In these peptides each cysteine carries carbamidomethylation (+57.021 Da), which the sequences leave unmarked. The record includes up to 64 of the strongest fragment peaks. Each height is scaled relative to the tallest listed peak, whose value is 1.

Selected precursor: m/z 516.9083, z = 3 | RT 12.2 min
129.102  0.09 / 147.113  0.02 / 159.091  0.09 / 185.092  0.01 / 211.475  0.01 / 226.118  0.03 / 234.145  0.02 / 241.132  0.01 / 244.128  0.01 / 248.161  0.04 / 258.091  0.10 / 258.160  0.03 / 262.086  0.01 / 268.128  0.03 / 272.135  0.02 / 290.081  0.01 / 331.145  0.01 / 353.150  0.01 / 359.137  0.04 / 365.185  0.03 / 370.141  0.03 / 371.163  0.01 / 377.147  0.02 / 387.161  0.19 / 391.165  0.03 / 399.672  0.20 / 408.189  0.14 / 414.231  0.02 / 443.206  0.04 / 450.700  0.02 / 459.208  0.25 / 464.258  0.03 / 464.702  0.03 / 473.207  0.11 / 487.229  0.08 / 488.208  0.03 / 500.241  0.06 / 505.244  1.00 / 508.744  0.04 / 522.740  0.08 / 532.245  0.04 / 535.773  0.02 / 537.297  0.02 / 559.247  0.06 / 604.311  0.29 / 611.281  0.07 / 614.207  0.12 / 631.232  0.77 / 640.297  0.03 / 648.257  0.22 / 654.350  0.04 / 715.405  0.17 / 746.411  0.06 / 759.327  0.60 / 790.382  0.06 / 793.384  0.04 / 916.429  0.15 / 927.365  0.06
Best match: RDDEDKWVPCTK, 99%
Modifications: only the fixed ones | Molecular formula: C65H101N19O23S | Monoisotopic mass: 1547.7038 Da | Mass error: -0.5 ppm | Bonds covered: 9 of 11 | From protein: Small ribosomal subunit protein uS5 (PPAR00522_LOCUS13820, A0A7S0V6W1) | Precursor neutral mass: 1547.703 Da | Order taken from the database: R1-D2, E4-D5
Labelled peaks:
129.102  0.09 (y1-H2O) / 147.113  0.02 (y1) / 159.091  0.09 (imm W) / 185.092  0.01 (unassigned) / 211.475  0.01 (unassigned) / 226.118  0.03 (unassigned) / 234.145  0.02 (unassigned) / 241.132  0.01 (unassigned) / 244.128  0.01 (int(DK)) / 248.161  0.04 (y2) / 258.091  0.10 (int(PC)) / 258.160  0.03 (unassigned) / 262.086  0.01 (int(CT)) / 268.128  0.03 (unassigned) / 272.135  0.02 (b2) / 290.081  0.01 (unassigned) / 331.145  0.01 (unassigned) / 353.150  0.01 (unassigned) / 359.137  0.04 (int(PCT)) / 365.185  0.03 (unassigned) / 370.141  0.03 (unassigned) / 371.163  0.01 (b6-H2O(2+)) / 377.147  0.02 (unassigned) / 387.161  0.19 (b3) / 391.165  0.03 (y3-NH3) / 399.672  0.20 (unassigned) / 408.189  0.14 (y3) / 414.231  0.02 (unassigned) / 443.206  0.04 (unassigned) / 450.700  0.02 (unassigned) / 459.208  0.25 (unassigned) / 464.258  0.03 (unassigned) / 464.702  0.03 (unassigned) / 473.207  0.11 (b7(2+)) / 487.229  0.08 (y4-H2O) / 488.208  0.03 (unassigned) / 500.241  0.06 (unassigned) / 505.244  1.00 (y4) / 508.744  0.04 (y8-NH3(2+)) / 522.740  0.08 (b8(2+)) / 532.245  0.04 (unassigned) / 535.773  0.02 (unassigned) / 537.297  0.02 (unassigned) / 559.247  0.06 (int(EDKW)) / 604.311  0.29 (y5) / 611.281  0.07 (unassigned) / 614.207  0.12 (b5-NH3) / 631.232  0.77 (b5) / 640.297  0.03 (unassigned) / 648.257  0.22 (unassigned) / 654.350  0.04 (unassigned) / 715.405  0.17 (unassigned) / 746.411  0.06 (unassigned) / 759.327  0.60 (b6) / 790.382  0.06 (unassigned) / 793.384  0.04 (unassigned) / 916.429  0.15 (unassigned) / 927.365  0.06 (unassigned)

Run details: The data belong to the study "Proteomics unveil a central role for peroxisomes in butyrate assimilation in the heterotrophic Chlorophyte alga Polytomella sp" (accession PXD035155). Taxonomy: Polytomella sp. SAG 198.80. Recorded for this sample: strain: SAG 198.80; material: cells; medium: HBP medium with butyrate (1 gC/L); time: exponential growth phase. Proteins were digested with trypsin. Recorded on Q Exactive HF.